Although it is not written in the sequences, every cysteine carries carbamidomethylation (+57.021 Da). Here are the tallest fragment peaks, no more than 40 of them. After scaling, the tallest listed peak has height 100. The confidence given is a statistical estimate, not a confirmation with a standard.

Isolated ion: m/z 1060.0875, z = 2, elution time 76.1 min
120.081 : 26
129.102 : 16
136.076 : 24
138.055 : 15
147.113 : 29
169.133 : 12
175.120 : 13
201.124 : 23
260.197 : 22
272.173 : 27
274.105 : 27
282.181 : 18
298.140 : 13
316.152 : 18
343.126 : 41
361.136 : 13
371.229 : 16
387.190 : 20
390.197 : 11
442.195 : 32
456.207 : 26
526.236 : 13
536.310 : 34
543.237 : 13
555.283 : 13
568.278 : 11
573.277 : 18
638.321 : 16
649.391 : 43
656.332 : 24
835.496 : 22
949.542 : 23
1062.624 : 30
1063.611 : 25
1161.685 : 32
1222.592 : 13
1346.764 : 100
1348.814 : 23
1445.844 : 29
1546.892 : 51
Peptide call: ISDASVTVGQVLNSVLFELK
Match confidence: very high
Error: +1.5 ppm; Intensity explained: 67%; Cleavages seen: 14 of 19; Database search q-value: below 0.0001; From protein: Angiotensinogen (AGT, G1SDD6); Protein positions: 405-424; Protein's organism: Oryctolagus cuniculus
Fragment ions:
mz,ion
120.081,imm F
129.102,y1-18
147.113,y1
201.124,b2
260.197,y2
274.105,internal-SDA
298.140,b3-18
316.152,b3
361.136,internal-SDAS
371.229,y3-18
387.190,b4
456.207,b5-18
536.310,y4
555.283,b6-18
649.391,y5
656.332,b7-18
835.496,y7
949.542,y8
1062.624,y9
1161.685,y10
1346.764,y12
1445.844,y13
1546.892,y14

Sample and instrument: The sample was prepared from Oryctolagus cuniculus. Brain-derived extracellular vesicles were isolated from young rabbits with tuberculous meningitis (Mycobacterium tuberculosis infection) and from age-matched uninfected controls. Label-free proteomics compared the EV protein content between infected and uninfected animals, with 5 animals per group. The sample: material: brain-derived extracellular vesicles. Digested with trypsin. Instrument used: Orbitrap Exploris 240.